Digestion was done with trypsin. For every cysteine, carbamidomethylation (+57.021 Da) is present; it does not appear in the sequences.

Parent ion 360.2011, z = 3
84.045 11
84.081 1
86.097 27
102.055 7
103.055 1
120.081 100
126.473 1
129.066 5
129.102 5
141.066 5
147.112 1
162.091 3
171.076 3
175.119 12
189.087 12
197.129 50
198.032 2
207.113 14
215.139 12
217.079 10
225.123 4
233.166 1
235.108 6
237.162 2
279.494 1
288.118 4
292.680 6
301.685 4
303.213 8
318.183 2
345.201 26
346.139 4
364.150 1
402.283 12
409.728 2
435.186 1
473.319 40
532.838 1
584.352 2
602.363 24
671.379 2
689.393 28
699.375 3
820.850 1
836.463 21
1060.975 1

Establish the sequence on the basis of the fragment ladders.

The precursor ion (m/z 360.2011, charge 3+) has a neutral mass of 1077.581 Da.

From the C-terminus, the y series, with water plus one proton (19.018) as its origin:
y1 175.119: +156.101 = R
y2 303.213: +128.094 = K
y3 402.283: +99.070 = V
y4 473.319: +71.036 = A
y5 602.363: +129.044 = E
y6 689.393: +87.030 = S
y7 836.463: +147.070 = F
Delta mass, final y ion to intact peptide (MH+): 242.13 = a gap that may be E + L/I, or K + N (this step gives no order)

Result: <gap 242.13>FSEAVKR, incomplete where a mass is shown.

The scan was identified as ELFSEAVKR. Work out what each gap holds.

242.13: EL, 242.127 by calculation
Its calculated mass is 1077.582 Da, and the precursor gives 1077.581.

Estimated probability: 99%
Ions assigned:
ion	m/z
imm(E-H2O)	84.045
imm(K-NH3)	84.081
imm(L/I)	86.097
a1+	102.055
imm(F)	120.081
y1+	175.119
int(FS-CO)	207.113
a2+	215.139
b2-H2O+	225.123
int(FS)	235.108
y4++	237.162
y7+++	279.494
int(SEA)	288.118
y5-H2O++	292.680
y5++	301.685
y2+	303.213
y6++	345.201
int(FSE-H2O)	346.139
int(FSE)	364.150
y3+	402.283
y7-H2O++	409.728
int(FSEA)	435.186
y4+	473.319
y5-H2O+	584.352
y5+	602.363
y6-H2O+	671.379
y6+	689.393
y7+	836.463